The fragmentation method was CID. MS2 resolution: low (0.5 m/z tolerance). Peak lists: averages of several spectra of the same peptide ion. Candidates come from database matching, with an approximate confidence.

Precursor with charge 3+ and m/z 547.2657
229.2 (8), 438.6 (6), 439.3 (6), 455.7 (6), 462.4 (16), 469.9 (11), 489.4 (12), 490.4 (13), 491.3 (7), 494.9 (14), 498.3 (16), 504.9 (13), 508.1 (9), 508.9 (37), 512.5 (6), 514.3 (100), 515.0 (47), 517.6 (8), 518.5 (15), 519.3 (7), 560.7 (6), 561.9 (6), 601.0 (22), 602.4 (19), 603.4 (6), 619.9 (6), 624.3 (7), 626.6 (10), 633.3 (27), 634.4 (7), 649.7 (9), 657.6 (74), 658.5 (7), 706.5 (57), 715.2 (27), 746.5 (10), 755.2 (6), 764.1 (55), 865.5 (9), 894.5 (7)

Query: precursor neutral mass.
1638.775 Da, i.e. (m/z − 1.00728) × 3.

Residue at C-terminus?
Lysine, i.e. K.

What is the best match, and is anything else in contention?
LDLT(ph)ENKIDIEEK
Est. probability: 99%

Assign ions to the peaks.
514.3 [precursor-H3PO4+++] | 657.6 [y11-H3PO4++] | 706.5 [y11++] | 764.1 [y12++] | 633.3 [y5] | 715.2 [y12-H3PO4++] | 601.0 [y10-H3PO4++] | 518.5 [y4] | 494.9 [y8++] | 746.5 [y6] | 649.7 [y10++] | 229.2 [b2] | 634.4 [y5 13C] | 519.3 [y4 13C] | 624.3 [a5] | 894.5 [b7] | 455.7 [b8-H3PO4++]

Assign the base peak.
Ion precursor-H3PO4+++ is the peak at m/z 514.3: the whole peptide after loss of phosphoric acid.